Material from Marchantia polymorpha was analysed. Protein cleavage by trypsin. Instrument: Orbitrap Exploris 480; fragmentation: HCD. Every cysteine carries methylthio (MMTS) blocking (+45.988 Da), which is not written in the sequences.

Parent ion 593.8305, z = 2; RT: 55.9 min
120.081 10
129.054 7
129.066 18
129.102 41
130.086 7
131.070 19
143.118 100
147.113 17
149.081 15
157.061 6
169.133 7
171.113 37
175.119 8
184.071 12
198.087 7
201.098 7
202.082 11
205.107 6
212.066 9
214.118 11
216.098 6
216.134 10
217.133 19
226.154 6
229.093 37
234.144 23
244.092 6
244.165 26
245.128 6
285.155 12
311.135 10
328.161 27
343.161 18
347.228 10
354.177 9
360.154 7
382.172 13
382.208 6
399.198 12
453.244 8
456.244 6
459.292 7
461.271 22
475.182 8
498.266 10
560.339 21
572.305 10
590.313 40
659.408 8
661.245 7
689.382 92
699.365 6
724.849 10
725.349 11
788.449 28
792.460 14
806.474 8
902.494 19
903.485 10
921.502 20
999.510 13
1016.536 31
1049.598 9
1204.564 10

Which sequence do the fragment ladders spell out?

Neutral precursor mass: 1185.646 Da, from m/z 593.8305 at charge 2+.

Starting from water plus a proton (19.018), the y series reads from the C-terminus:
y1 147.113: +128.095 = K
y2 234.144: +87.031 = S
y3 347.228: +113.084 = L/I
y4 461.271: +114.043 = N
y5 590.313: +129.042 = E
y6 689.382: +99.069 = V
y7 788.449: +99.067 = V
y8 902.494: +114.045 = N
y9 1016.536: +114.042 = N
Last y ion to MH+: 170.12 = maybe A + V, or G + L/I; order not shown

b ladder, starting at 1.007 for a proton, read from the N-terminus:
b2 171.113: +170.106 = maybe A + V, or G + L/I; order not shown
b3 285.155: +114.042 = N
b4 399.198: +114.043 = N
b5 498.266: +99.068 = V

Together the steps give <gap 170.106>NNVVENLSK, with each open stretch written as its mass. Each L may be isoleucine.

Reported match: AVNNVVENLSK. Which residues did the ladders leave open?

Gap 170.106 -> AV (170.106)
The whole peptide comes to 1185.635 Da, against 1185.646 measured.

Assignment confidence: 0.90
Annotated peaks: 129.102 y1-H2O, 130.086 y1-NH3, 143.118 a2, 147.113 y1, 171.113 b2, 201.098 NN-CO internal, 214.118 VN internal, 216.098 EN-CO internal, 216.134 y2-H2O, 229.093 NN internal, 234.144 y2, 244.092 EN internal, 285.155 b3, 328.161 VNN internal, 343.161 VEN internal, 347.228 y3, 382.172 b4-NH3, 399.198 b4, 456.244 VENL internal, 461.271 y4, 498.266 b5, 572.305 y5-H2O, 590.313 y5, 689.382 y6, 788.449 y7, 902.494 y8, 999.510 y9-NH3, 1016.536 y9